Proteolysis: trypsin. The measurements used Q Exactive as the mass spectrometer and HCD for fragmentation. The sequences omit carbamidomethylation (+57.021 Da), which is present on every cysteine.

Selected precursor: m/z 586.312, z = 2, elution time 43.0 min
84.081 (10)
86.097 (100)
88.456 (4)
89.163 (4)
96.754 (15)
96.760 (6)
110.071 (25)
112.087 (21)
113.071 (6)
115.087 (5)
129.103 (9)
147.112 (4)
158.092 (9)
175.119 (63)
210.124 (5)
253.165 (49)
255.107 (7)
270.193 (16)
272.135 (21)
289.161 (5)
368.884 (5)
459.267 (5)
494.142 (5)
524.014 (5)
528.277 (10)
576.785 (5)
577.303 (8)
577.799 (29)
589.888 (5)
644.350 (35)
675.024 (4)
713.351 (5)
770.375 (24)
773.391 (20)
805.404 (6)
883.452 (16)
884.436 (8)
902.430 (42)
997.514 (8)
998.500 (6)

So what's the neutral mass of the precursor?
M = (m/z − 1.00728) × 2 = 1170.609 Da.

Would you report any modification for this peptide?
No modification to report.

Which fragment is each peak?
175.119 y1+ +R | 289.161 y2+ +N | 459.267 y4+ +GL | 644.350 y6+ +AN | 773.391 y7+ +E | 902.430 y8+ +E | 270.193 b2+ +IR | 528.277 b4+ +EE | 713.351 b6+ +AN | 770.375 b7+ +G | 883.452 b8+ +L | 997.514 b9+ +N | 158.092 y1-NH3+ | 272.135 y2-NH3+ | 884.436 y8-H2O+ | 253.165 b2-NH3+ | 577.303 parent-H2O++ | 577.799 parent-NH3++ | 86.097 immonium L/I | 112.087 immonium R-NH3

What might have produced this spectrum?
1) IREEANGLNR	99%

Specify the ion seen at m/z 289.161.
Identity of m/z 289.161: y2+ - the last 2 residues (NR), charge 1+.

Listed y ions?
y1, y2, y4, y6, y7 and y8.

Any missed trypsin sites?
The missed-cleavage count is 1, with no cut after R2.

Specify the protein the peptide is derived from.
Uncharacterized protein (TRIADDRAFT_63996, B3RYX3, Trichoplax adhaerens), residues 286 to 295.